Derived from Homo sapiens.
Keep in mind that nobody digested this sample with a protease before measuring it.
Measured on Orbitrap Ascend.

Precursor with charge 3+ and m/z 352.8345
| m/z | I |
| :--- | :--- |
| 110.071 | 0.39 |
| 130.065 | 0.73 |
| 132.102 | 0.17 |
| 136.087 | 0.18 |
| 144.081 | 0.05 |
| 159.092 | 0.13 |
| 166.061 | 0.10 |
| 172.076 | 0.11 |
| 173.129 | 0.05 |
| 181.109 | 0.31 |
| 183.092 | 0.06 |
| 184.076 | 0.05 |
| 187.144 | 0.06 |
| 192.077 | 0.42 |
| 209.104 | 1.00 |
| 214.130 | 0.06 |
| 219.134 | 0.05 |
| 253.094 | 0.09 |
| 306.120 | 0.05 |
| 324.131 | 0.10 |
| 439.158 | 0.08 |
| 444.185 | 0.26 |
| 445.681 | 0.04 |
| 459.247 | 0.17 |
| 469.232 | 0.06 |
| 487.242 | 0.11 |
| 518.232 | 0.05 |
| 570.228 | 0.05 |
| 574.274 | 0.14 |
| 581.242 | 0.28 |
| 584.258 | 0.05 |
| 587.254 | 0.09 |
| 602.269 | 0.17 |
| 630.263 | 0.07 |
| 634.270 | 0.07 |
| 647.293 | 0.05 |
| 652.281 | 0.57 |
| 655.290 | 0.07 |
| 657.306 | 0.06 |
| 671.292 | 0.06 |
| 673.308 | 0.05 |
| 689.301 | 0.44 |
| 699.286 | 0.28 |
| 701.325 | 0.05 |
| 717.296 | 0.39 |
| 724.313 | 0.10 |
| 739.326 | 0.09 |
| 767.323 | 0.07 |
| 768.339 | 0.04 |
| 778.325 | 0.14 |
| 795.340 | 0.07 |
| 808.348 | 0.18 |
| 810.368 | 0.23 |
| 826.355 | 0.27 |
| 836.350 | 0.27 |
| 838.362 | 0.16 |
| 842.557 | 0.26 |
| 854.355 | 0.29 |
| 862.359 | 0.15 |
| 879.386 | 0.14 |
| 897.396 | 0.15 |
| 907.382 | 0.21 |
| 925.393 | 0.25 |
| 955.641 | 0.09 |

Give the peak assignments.
* 110.071 = Imm-H
* 132.102 = y(1)
* 159.092 = Imm-W
* 181.109 = a(2)
* 209.104 = b(2)
* 219.134 = y(2)
* 306.120 = b(3)-H2O
* 324.131 = b(3)
* 439.158 = b(4)
* 444.185 = int. DDGR
* 487.242 = int. GRWS
* 634.270 = b(6)-H2O
* 652.281 = b(6)
* 810.368 = a(7)
* 838.362 = b(7)
* 897.396 = a(8)
* 907.382 = b(8)-H2O
* 925.393 = b(8)

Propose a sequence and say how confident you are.
AHDDGRWSL
Assignment confidence: 99%
Next best: -